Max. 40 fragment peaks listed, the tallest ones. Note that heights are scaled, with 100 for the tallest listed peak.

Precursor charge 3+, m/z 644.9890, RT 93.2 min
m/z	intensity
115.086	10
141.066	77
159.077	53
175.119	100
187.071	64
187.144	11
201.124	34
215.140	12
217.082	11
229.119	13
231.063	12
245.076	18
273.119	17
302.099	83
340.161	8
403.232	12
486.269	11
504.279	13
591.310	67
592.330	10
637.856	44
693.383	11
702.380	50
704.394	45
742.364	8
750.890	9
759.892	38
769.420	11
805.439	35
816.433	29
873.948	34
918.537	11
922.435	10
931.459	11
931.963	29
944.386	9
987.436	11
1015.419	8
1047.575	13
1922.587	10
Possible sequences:
1) ADDLDEARELTLSTIDR, probability 0.99
Modified residues: none
Calculated monoisotopic mass: 1931.9436 Da
Precursor error: +0.8 ppm
Termini: one end was not made by the enzyme
Fragment ions: 175.12 (y1); 403.23 (y3); 504.28 (y4); 591.31 (y5); 704.39 (y6); 805.44 (y7); 918.54 (y8); 1047.58 (y9); 637.86 (y11^2); 702.38 (y12^2); 759.89 (y13^2); 816.43 (y14^2); 873.95 (y15^2); 931.46 (y16^2); 187.07 (b2); 302.10 (b3); 273.12 (y2-NH3); 486.27 (y4-H2O); 750.89 (y13-H2O^2); 159.08 (a2); 187.14 (internal LT-CO); 201.12 (internal LS); 215.14 (internal LT); 217.08 (internal DE-CO); 229.12 (internal DL); 231.06 (internal DD); 245.08 (internal DE)

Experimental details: Biological source: Haloferax volcanii. The protease here was trypsin. Fragmentation was carried out by HCD, with LTQ Orbitrap Velos as the instrument.